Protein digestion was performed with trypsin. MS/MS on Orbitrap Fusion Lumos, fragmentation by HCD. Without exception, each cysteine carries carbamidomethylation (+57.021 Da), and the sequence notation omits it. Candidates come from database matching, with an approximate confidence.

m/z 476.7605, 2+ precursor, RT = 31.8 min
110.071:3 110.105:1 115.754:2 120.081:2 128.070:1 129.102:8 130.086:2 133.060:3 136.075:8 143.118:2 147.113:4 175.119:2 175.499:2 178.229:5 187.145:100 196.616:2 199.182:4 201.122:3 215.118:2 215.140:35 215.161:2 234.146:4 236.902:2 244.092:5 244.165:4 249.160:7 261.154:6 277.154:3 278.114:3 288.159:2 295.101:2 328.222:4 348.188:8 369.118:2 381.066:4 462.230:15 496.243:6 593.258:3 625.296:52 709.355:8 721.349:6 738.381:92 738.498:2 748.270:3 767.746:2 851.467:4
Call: TIIYNNSK (high, 90%)
Modifications: none
Elemental formula: C42H69N11O14
Share of listed intensity explained: 80%
Neutral mass: 951.506 Da
Stretches of unproven order: none
Fragment matches:
110.071 3 ?
110.105 1 ?
115.754 2 ?
120.081 2 ?
128.070 1 ?
129.102 8 y1-H2O
130.086 2 y1-NH3
133.060 3 ?
136.075 8 imm Y
143.118 2 ?
147.113 4 y1
175.119 2 ?
175.499 2 ?
178.229 5 ?
187.145 100 a2
196.616 2 ?
199.182 4 ?
201.122 3 ?
215.118 2 ?
215.140 35 b2
215.161 2 ?
234.146 4 y2
236.902 2 ?
244.092 5 ?
244.165 4 ?
249.160 7 internal-IY-CO
261.154 6 ?
277.154 3 internal-IY
278.114 3 internal-YN
288.159 2 ?
295.101 2 ?
328.222 4 b3
348.188 8 y3
369.118 2 ?
381.066 4 ?
462.230 15 y4
496.243 6 ?
593.258 3 ?
625.296 52 y5
709.355 8 ?
721.349 6 y6-NH3
738.381 92 y6
738.498 2 ?
748.270 3 ?
767.746 2 ?
851.467 4 y7